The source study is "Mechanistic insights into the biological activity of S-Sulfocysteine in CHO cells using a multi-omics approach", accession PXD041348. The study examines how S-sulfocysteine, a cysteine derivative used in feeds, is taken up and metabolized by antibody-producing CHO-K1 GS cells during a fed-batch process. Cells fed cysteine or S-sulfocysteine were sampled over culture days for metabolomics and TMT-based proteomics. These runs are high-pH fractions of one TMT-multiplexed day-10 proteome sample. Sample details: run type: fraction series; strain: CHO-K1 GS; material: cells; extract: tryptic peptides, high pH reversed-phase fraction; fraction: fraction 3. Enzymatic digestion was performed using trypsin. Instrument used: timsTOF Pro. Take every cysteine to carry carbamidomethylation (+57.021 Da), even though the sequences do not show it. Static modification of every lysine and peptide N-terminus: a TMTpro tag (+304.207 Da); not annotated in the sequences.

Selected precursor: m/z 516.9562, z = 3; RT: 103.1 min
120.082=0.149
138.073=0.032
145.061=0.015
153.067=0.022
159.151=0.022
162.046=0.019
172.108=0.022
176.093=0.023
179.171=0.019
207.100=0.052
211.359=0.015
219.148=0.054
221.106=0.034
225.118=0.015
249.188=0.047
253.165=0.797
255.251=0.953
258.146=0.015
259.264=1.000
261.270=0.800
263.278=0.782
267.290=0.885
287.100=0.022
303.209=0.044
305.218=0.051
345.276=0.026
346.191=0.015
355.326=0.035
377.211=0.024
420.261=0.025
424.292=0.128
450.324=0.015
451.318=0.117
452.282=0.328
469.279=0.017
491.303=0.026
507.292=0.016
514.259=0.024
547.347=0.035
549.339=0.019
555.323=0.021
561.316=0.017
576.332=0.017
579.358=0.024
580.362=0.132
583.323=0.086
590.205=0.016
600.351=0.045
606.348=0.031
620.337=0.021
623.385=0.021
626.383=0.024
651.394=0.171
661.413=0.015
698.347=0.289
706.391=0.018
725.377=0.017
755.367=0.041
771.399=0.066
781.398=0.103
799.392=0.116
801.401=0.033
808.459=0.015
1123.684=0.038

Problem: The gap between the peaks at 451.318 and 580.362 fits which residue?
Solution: Difference 129.044, in line with glutamate (E) (residue mass 129.043).

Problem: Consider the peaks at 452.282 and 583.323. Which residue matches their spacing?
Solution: The two peaks differ by 131.041; this matches methionine (M), residue mass 131.040.

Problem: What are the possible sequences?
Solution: FMDTVAEK
Assignment confidence: 99%

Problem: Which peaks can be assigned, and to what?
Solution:
imm F	120.082
a1	424.292
y1	451.318
b1	452.282
a2	555.323
y2	580.362
b2	583.323
y3	651.394
b3	698.347
a4	771.399
b4-18	781.398
b4	799.392

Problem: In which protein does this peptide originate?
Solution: Clusterin (Clu, G3HNJ3), residues 428 to 435.

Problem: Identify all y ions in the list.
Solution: y1, y2 and y3.